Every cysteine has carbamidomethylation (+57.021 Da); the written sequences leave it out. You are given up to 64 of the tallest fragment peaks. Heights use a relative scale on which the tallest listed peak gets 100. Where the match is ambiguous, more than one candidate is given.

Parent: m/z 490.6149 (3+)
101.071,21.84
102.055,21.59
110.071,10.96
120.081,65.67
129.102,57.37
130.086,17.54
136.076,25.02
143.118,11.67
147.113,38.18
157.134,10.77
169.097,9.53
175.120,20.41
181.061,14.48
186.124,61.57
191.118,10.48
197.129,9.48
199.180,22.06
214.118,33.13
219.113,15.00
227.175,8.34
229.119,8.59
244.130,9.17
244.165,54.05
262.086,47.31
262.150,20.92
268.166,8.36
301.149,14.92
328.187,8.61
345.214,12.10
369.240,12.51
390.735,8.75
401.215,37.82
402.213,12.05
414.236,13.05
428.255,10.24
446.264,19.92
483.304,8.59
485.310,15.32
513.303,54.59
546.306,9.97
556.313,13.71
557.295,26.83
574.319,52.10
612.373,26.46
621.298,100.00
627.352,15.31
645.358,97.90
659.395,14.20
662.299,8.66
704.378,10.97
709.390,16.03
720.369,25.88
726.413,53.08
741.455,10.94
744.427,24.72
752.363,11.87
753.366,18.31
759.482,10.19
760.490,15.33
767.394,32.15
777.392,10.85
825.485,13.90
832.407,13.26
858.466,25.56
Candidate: GKDLVVNVAQTTPK
ID confidence: firm, 99%
Modifications: none
Calculated monoisotopic mass: 1468.8249 Da
Precursor mass error: -1.4 ppm
Backbone bonds with an ion: 12 of 13
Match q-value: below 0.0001
Residues the ladder does not order: G1-K2
Peak identities: 101.071 imm. Q, 129.102 y1-H2O, 130.086 y1-NH3, 147.113 y1, 169.097 b2-NH3, 186.124 b2, 214.118 internal VN, 229.119 internal DL, 244.130 internal KD, 244.165 y2, 301.149 b3, 328.187 y3-NH3, 345.214 y3, 414.236 b4, 428.255 y4-H2O, 446.264 y4, 485.310 a5, 513.303 b5, 556.313 y5-H2O, 557.295 y5-NH3, 574.319 y5, 612.373 b6, 627.352 y6-H2O, 645.358 y6, 709.390 b7-NH3, 726.413 b7, 744.427 y7, 825.485 b8, 858.466 y8

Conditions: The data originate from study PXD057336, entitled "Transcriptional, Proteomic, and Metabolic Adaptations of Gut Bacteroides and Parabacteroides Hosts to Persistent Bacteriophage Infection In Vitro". The proteins were cleaved with trypsin. Mass spectrometer Orbitrap Exploris 480, fragmentation HCD.